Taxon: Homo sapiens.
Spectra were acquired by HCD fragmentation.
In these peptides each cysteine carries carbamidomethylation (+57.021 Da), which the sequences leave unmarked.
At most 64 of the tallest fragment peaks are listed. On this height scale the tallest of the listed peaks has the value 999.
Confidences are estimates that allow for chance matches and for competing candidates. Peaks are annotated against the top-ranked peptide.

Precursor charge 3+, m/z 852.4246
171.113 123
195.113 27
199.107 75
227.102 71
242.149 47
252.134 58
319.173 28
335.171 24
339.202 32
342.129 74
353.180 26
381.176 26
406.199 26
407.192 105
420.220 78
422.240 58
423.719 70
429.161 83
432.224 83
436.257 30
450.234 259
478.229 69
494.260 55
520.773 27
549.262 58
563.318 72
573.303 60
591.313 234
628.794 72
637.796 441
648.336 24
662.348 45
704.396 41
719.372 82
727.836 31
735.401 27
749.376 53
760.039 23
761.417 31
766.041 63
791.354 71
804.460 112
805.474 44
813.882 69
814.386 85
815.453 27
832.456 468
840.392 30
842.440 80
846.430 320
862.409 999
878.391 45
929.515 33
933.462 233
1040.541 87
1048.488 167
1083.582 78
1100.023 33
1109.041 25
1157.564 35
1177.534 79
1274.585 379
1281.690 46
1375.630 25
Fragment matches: y3 (319.173); y4 (420.220); y5 (549.262); y6 (662.348); y7 (749.376); y8 (846.430); y8²⁺ (423.719); y9 (933.462); y10 (1048.488); y11 (1177.534); y12 (1274.585); y12²⁺ (637.796); y13 (1375.630); y16²⁺ (813.882); y17²⁺ (862.409); y22²⁺ (1109.041); y23²⁺ (1157.564); b2 (171.113); b3 (242.149); b4 (339.202); b5 (436.257); b7 (648.336); b8 (719.372); b9 (832.456); b10 (929.515); b12 (1083.582); b14 (1281.690); y12-H2O²⁺ (628.794); y14-H2O²⁺ (727.836); y22-H2O²⁺ (1100.023); a9 (804.460); PP internal (195.113); PT internal (199.107); PE internal (227.102); PPG internal (252.134); PED internal (342.129); PGPT internal (353.180); PPDA internal (381.176); PPPD internal (407.192); PEDS internal (429.161); PPGPT internal (450.234); PPPDA internal (478.229); PPDAL internal (494.260); PPPDAL internal (591.313); y16²⁺+i (814.386)
Possible peptides:
1. LGAPPPDALPPGPTPEDSPSLETGSR | near certain, 99%
Monoisotopic mass: 2554.2551 Da
Backbone bonds with an ion: 20 of 25
Protein match: Golgi reassembly-stacking protein 1 (GORASP1, Q9BQQ3)
Residues whose order the peaks leave open: L1-G2, P6-D7, P11-G12, G24-R26